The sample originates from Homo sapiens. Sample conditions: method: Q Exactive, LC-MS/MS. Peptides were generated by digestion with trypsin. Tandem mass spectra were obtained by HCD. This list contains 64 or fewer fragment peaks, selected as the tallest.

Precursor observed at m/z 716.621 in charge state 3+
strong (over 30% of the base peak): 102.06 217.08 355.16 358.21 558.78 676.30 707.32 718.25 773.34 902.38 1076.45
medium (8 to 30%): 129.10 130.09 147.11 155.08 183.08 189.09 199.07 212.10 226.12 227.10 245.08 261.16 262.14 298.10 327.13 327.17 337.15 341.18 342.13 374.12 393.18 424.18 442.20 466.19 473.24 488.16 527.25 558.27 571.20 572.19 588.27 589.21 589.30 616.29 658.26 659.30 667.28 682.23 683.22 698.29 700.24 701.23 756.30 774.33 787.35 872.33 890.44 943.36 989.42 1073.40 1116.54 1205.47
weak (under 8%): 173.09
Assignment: N(deam)EENTEPGAESSENADDPNK (99%)
Modifications: deamidation on N1
Theoretical neutral mass: 2146.8411 Da
Cleavages seen: 18 of 19
Protein match: Matrin-3 (MATR3, P43243)
Position in protein: 737-756
Residues the ladder does not order: N1-E2
Assigned peaks: imm. E 102.06, y1-H2O 129.10, y1-NH3 130.09, y1 147.11, internal PG 155.08, internal PN 212.10, a2 217.08, internal PGA 226.12, internal EP 227.10, b2 245.08, y2 261.16, internal DPN 327.13, y3-NH3 341.18, internal EPGA 355.16, y3 358.21, b3 374.12, internal NTEP 442.20, y4 473.24, b4 488.16, b5-H2O 571.20, b5-NH3 572.19, y5 588.27, b5 589.21, y13-H2O²⁺ 658.26, y6 659.30, y13²⁺ 667.28, b6-H2O 700.24, b6-NH3 701.23, b6 718.25, y7 773.34, b8 872.33, y8 902.38, b9 943.36, y9 989.42, y10 1076.45